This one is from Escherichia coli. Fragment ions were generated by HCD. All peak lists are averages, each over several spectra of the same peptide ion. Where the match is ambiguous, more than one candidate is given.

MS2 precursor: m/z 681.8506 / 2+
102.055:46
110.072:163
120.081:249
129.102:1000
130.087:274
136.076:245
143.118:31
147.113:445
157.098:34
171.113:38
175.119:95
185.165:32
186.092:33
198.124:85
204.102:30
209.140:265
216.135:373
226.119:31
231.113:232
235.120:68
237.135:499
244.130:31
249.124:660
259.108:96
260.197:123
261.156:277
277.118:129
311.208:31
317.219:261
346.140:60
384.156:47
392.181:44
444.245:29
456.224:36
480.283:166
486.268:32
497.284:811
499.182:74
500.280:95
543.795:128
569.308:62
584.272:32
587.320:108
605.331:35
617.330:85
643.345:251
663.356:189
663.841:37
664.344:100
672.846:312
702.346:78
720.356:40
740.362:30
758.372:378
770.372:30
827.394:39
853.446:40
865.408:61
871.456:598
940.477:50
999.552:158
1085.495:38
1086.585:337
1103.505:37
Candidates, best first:
* EFSKLDYYGLK: 99%
Modifications: none | Molecular formula: C65H95N13O19 | Theoretical neutral mass: 1361.6867 Da | Cleavages seen: 10 of 10 | Taxon: Escherichia coli
Ions assigned: 129.10 y1-H2O | 249.12 a2 | 871.46 y7 | 147.11 y1 | 758.37 y6 | 216.14 internal SK | 1086.59 y9 | 672.85 precursor-H2O++ | 130.09 y1-NH3 | 317.22 y3 | 643.35 y5 | 120.08 immonium F | 136.08 immonium Y | 480.28 y4 | 999.55 y8 | 277.12 b2 | 543.80 y9++ | 260.20 y2 | 587.32 b5-H2O | 259.11 b2-H2O | 500.28 y8++ | 198.12 internal SK-H2O | 617.33 y10++ | 702.35 b6-H2O | 499.18 internal DYYG | 865.41 b7-H2O | 346.14 b3-H2O | 384.16 internal YYG | 102.06 a1 | 392.18 internal LDY | 720.36 b6 | 853.45 y7-H2O | 171.11 internal GL | 1085.50 b9-H2O | 1103.51 b9 | 605.33 b5 | 143.12 internal GL-CO | 740.36 y6-H2O | 444.25 internal SKLD